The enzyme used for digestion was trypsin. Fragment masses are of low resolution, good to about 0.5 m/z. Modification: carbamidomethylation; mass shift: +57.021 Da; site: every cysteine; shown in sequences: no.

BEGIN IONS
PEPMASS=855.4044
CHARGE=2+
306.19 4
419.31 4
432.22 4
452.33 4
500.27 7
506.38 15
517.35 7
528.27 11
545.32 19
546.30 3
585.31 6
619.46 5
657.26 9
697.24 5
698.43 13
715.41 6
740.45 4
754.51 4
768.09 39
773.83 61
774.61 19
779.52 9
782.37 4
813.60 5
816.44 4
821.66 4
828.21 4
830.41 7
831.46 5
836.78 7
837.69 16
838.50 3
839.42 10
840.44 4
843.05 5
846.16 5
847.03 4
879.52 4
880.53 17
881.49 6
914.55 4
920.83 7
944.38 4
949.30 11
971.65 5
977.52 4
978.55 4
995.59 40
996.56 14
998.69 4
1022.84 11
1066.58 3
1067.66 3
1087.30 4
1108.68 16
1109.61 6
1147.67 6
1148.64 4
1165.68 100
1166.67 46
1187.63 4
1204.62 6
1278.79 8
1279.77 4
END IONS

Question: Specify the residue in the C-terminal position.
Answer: R, arginine.

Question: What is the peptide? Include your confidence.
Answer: MADNIGLDTCLSIMR
Reliability: very high

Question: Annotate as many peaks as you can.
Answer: y10 1165.68, y10 isotope 1166.67, y8 995.59, b5 545.32, y7 880.53, y9 1108.68, y4 506.38, y8 isotope 996.56, b7-17 698.43, b5-17 528.27, y6 779.52, y11 1278.79, a5 517.35, b8 830.41, y9 isotope 1109.61, y10-18 1147.67, y7 isotope 881.49, b6-17 585.31, b11 1204.62, b7 715.41, y5 619.46, y3 419.31, b4 432.22, b11-17 1187.63, y2 306.19, b9-17 914.55, y11 isotope 1279.77, y8-18 977.52, y13^2 754.51, b5 isotope 546.30